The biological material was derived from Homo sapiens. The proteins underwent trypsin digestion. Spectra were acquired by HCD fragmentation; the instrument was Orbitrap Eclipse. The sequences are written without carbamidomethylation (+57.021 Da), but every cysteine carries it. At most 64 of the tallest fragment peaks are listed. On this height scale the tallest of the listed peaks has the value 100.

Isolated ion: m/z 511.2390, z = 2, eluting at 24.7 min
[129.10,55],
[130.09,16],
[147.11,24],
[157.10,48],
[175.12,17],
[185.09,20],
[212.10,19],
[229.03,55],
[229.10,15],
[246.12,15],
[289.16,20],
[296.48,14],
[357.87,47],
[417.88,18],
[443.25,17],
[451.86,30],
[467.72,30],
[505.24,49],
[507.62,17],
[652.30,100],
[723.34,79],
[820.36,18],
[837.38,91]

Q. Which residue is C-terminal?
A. The residue is arginine (R).

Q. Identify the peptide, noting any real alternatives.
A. SPNAFSENR
Probability correct: 99%

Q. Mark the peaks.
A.
| m/z | ion |
|---|---|
| 175.12 | y1 |
| 289.16 | y2 |
| 505.24 | y4 |
| 652.30 | y5 |
| 723.34 | y6 |
| 837.38 | y7 |
| 467.72 | y8^2+ |
| 185.09 | b2 |
| 820.36 | y7-17 |
| 157.10 | a2 |
| 212.10 | int PN |

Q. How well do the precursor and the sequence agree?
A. Computed m/z 511.2385, giving +1.0 ppm error.